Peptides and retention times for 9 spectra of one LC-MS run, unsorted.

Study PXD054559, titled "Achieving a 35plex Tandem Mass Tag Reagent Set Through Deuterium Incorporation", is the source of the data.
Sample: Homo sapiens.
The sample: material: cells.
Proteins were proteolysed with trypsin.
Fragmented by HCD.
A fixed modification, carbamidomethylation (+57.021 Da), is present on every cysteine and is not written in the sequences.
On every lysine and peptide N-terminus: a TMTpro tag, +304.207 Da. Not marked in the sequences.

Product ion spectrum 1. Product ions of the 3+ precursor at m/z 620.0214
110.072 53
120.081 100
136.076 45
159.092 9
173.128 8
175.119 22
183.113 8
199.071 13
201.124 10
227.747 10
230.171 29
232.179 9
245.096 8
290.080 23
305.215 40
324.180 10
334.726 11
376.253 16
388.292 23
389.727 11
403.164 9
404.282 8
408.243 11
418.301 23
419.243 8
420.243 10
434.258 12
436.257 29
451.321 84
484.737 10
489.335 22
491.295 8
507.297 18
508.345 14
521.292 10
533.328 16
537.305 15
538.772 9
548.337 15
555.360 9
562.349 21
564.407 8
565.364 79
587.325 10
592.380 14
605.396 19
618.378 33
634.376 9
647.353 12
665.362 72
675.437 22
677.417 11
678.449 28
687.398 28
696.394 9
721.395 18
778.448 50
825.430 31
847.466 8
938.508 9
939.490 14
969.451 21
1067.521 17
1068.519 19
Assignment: MTQLCELINK
Confidence: almost certain
What each peak is: y1 at 451.321, y2 at 565.364, y3 at 678.449, b1 at 436.257, b2 at 537.305, b3 at 665.362, b4 at 778.448, b6 at 1067.521, y2-17 at 548.337, b3-18 at 647.353, int LCE at 403.164, tag ion at 305.215, b6 M+1 at 1068.519
Retention time: 75.4 min

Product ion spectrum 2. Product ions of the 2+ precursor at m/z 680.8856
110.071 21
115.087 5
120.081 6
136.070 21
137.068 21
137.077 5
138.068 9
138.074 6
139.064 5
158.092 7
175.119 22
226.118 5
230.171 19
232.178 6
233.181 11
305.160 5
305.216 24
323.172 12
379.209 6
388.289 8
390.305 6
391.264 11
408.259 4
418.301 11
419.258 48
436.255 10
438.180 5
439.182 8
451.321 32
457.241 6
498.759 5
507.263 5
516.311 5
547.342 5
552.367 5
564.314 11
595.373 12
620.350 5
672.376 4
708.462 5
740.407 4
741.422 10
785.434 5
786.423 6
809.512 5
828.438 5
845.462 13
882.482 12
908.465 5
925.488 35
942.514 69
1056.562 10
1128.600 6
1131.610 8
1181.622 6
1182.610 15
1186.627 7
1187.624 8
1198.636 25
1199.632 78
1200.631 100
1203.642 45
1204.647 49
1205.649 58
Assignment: NPPQLQGFR
Confidence: almost certain
What each peak is: y1 at 175.119, y3 at 379.209, y4 at 507.263, y5 at 620.350, y7 at 845.462, y8 at 942.514, b1 at 419.258, b2 at 516.311, b4 at 741.422, y1-17 at 158.092, y2-17 at 305.160, y7-17 at 828.438, y8-17 at 925.488, a1 at 391.264, prec-17^2+ at 672.376, int PPQ at 323.172, int PPQL at 436.255, int PPQLQ at 564.314, imm(F) at 120.081, tag ion at 305.216
Retention time: 33.5 min

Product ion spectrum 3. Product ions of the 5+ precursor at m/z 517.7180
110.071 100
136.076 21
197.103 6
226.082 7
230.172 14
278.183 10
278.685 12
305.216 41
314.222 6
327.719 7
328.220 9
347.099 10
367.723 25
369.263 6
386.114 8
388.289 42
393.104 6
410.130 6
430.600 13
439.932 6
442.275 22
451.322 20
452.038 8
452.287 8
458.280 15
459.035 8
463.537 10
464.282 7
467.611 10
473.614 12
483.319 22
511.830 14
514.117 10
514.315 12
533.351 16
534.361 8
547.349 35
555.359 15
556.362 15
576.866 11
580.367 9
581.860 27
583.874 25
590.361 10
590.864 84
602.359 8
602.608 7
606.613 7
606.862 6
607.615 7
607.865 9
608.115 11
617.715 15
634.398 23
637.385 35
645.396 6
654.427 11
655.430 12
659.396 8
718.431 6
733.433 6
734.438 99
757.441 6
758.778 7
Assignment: KLDGASHTKPGEK
Confidence: almost certain
What each peak is: y1 at 451.322, y2 at 580.367, y3 at 637.385, y4 at 734.438, y4^2+ at 367.723, y5^2+ at 583.874, y6^2+ at 634.398, b1^2+ at 369.263, b3^2+ at 483.319, b4^2+ at 511.830, b5^2+ at 547.349, b6^2+ at 590.864, b7^2+ at 659.396, b7^3+ at 439.932, b8^3+ at 473.614, b9^3+ at 617.715, b6-18^2+ at 581.860, prec-18^5+ at 514.117, prec-17^5+ at 514.315, int TK at 534.361, imm(H) at 110.071, tag ion at 305.216
Retention time: 21.8 min

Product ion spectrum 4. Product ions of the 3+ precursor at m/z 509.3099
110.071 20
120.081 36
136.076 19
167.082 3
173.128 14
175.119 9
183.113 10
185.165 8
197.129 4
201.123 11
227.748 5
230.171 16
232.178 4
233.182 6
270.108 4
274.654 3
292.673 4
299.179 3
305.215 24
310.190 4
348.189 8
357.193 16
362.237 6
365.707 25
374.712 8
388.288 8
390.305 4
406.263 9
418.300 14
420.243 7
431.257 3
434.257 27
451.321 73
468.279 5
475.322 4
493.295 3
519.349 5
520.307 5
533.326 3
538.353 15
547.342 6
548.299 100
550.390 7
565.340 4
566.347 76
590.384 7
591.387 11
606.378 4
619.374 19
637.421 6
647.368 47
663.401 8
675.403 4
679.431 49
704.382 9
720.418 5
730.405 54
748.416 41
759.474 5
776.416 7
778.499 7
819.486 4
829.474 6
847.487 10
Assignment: ENVTVLDK
Confidence: almost certain
What each peak is: y1 at 451.321, y2 at 566.347, y3 at 679.431, y4 at 778.499, b1 at 434.257, b2 at 548.299, b3 at 647.368, b4 at 748.416, b5 at 847.487, b4-18 at 730.405, b5-18 at 829.474, a1 at 406.263, a2 at 520.307, a3 at 619.374, a4 at 720.418, a5 at 819.486, int VT-28 at 173.128, int VT-18 at 183.113, int VT at 201.123, tag ion at 305.215
Retention time: 41.6 min

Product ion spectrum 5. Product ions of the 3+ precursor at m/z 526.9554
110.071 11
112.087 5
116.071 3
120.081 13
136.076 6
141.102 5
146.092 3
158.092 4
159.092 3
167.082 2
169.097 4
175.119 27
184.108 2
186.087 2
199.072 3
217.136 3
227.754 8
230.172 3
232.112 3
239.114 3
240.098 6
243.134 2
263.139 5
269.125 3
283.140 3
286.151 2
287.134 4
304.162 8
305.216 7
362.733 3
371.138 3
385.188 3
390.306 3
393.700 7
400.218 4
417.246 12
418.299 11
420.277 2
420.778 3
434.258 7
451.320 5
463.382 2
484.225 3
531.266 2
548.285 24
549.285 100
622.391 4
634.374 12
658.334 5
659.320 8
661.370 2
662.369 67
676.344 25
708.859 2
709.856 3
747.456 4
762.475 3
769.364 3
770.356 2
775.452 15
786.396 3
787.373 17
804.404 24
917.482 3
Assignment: EDLLQQMLER
Confidence: almost certain
What each peak is: y1 at 175.119, y2 at 304.162, y3 at 417.246, y4 at 548.285, y5 at 676.344, y6 at 804.404, y7 at 917.482, b1 at 434.258, b2 at 549.285, b3 at 662.369, b4 at 775.452, y1-17 at 158.092, y2-18 at 286.151, y2-17 at 287.134, y3-17 at 400.218, y5-18 at 658.334, y5-17 at 659.320, y6-18 at 786.396, y6-17 at 787.373, y6-18^2+ at 393.700, a3 at 634.374, a4 at 747.456, int LE at 243.134, imm(R-17) at 112.087, tag ion at 305.216
Retention time: 82.0 min

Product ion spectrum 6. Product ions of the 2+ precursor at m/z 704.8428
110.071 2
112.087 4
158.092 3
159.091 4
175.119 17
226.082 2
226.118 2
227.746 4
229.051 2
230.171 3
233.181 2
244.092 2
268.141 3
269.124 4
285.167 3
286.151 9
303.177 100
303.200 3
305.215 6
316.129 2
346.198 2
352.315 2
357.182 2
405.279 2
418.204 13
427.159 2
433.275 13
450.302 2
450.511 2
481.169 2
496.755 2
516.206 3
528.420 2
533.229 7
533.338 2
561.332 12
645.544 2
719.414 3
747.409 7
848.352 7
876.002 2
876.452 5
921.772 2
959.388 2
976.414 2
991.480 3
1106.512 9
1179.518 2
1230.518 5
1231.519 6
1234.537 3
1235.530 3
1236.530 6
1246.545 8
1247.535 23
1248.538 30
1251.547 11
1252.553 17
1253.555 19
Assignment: QQWEDDQR
Confidence: almost certain
What each peak is: y1 at 175.119, y2 at 303.177, y3 at 418.204, y4 at 533.229, y6 at 848.352, y7 at 976.414, b1 at 433.275, b2 at 561.332, b3 at 747.409, b4 at 876.452, b5 at 991.480, b6 at 1106.512, y1-17 at 158.092, y2-18 at 285.167, y2-17 at 286.151, y4-17 at 516.206, y7-17 at 959.388, a1 at 405.279, a2 at 533.338, a3 at 719.414, int DQ at 244.092, int WE at 316.129, imm(R-17) at 112.087, imm(W) at 159.091, tag ion at 305.215
Retention time: 12.9 min

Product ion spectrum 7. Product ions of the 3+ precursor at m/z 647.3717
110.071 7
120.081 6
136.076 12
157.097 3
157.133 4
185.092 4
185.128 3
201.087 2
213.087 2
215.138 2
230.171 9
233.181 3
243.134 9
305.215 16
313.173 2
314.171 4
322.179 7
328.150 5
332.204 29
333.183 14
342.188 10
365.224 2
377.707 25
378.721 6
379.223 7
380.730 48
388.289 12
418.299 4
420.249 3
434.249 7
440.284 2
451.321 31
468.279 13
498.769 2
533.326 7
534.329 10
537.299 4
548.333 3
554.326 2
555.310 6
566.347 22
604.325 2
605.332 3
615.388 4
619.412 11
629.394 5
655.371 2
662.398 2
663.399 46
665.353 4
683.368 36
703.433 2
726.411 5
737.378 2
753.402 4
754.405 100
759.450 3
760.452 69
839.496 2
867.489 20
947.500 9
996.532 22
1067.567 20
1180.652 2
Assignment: YSQAIEALPPDK
Confidence: almost certain
What each peak is: y1 at 451.321, y2 at 566.347, y3 at 663.399, y3^2+ at 332.204, y4 at 760.452, y4^2+ at 380.730, b1 at 468.279, b2 at 555.310, b3 at 683.368, b4 at 754.405, b5 at 867.489, b6 at 996.532, b7 at 1067.567, b8 at 1180.652, y2-18 at 548.333, b2-18 at 537.299, b3-18 at 665.353, b4-17 at 737.378, a1 at 440.284, a3 at 655.371, a4 at 726.411, a5 at 839.496, int AI-28 at 157.133, int PD-28 at 185.092, int AI at 185.128, int EA at 201.087, int PD at 213.087, int IE-28 at 215.138, int IE at 243.134, int AIE at 314.171, imm(Y) at 136.076, tag ion at 305.215
Retention time: 52.7 min

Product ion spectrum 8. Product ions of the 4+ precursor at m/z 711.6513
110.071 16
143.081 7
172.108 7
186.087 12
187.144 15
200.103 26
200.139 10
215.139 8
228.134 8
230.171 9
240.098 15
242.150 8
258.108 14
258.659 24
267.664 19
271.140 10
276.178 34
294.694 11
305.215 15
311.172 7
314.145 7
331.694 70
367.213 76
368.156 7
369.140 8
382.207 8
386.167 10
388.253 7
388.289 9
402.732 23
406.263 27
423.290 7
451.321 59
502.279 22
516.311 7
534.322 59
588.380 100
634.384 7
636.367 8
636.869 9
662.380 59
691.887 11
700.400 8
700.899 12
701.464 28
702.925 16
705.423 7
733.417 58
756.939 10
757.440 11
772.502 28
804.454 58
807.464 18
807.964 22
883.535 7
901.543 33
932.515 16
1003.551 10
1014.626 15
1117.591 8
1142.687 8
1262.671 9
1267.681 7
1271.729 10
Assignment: TQQAAQANITLQEQIEAIHK
Confidence: almost certain
What each peak is: y1 at 451.321, y2 at 588.380, y2^2+ at 294.694, y3 at 701.464, y4 at 772.502, y5 at 901.543, y6 at 1014.626, y7 at 1142.687, y8 at 1271.729, y8^2+ at 636.367, y9^2+ at 700.400, y10^2+ at 756.939, y11^2+ at 807.464, b1 at 406.263, b2 at 534.322, b3 at 662.380, b4 at 733.417, b5 at 804.454, b6 at 932.515, b7 at 1003.551, b8 at 1117.591, y5-18 at 883.535, y9-17^2+ at 691.887, b2-18 at 516.311, a3 at 634.384, a4 at 705.423, int AA at 143.081, int QA-28 at 172.108, int AN at 186.087, int IT-28 at 187.144, int QA at 200.103, int NI-28 at 200.139, int IT at 215.139, int NI at 228.134, int QE-18 at 240.098, int LQ at 242.150, int QE at 258.108, int QAA at 271.140, int QAN at 314.145, int QEQ-18 at 368.156, int QEQ at 386.167, imm(H) at 110.071, tag ion at 305.215, y8^2+ M+1 at 636.869, y9^2+ M+1 at 700.899, y10^2+ M+1 at 757.440, y11^2+ M+1 at 807.964
Retention time: 59.4 min

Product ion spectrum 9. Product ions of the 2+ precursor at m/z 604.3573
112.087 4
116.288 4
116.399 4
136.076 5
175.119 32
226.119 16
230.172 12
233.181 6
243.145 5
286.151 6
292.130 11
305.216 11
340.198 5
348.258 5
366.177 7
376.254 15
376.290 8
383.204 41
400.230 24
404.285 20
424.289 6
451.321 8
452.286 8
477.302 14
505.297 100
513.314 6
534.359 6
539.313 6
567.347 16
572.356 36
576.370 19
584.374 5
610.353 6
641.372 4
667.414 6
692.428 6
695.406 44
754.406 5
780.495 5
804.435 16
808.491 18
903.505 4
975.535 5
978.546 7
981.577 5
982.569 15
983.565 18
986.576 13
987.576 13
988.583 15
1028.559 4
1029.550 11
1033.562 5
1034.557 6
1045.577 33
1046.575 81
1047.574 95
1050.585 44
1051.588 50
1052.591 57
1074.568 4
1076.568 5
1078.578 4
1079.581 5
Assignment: VYQIPQR
Confidence: highly likely
What each peak is: y1 at 175.119, y3 at 400.230, y4 at 513.314, y5 at 641.372, y6 at 804.435, b1 at 404.285, b2 at 567.347, b3 at 695.406, b4 at 808.491, y2-17 at 286.151, y3-17 at 383.204, a1 at 376.290, a3 at 667.414, a4 at 780.495, imm(R-17) at 112.087, imm(Y) at 136.076, tag ion at 305.216
Retention time: 25.8 min